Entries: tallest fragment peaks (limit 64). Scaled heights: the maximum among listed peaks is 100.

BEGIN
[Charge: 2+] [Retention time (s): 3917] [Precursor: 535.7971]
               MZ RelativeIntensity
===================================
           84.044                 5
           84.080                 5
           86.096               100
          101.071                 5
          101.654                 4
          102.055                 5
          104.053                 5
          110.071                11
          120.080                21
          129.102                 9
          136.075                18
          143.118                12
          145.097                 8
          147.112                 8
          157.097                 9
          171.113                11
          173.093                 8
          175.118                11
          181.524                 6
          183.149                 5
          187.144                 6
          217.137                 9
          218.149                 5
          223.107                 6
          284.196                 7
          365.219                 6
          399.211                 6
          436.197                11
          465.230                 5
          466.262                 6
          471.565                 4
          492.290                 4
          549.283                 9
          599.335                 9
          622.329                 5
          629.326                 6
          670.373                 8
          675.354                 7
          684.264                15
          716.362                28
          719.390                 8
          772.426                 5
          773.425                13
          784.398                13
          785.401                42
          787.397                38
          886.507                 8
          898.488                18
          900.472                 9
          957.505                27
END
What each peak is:
* 84.080 = Imm-K-NH3
* 86.096 = Imm-L/I
* 120.080 = Imm-F
* 129.102 = y1-H2O
* 136.075 = Imm-Y
* 143.118 = a2
* 147.112 = y1
* 171.113 = b2
* 218.149 = y2
* 284.196 = b3
* 365.219 = y3
* 466.262 = y4
* 629.326 = y5
* 716.362 = y6
* 787.397 = y7
* 900.472 = y8
* 957.505 = y9
Candidate: LGLASYTFAK
Posterior probability: 0.99
Molecular formula: C51H79N11O14
Error: -1.1 ppm
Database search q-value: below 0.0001
Protein's organism: Toxoplasma gondii
Measured neutral mass: 1069.580 Da
Order not shown by the fragments: none

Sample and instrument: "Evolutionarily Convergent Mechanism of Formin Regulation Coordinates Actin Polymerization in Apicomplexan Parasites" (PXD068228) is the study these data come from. The sample was sourced from Toxoplasma gondii ME49. Sample details: strain: ME49; extract: in-gel tryptic digest. Digestion was done with trypsin. The spectra were recorded on Orbitrap Eclipse.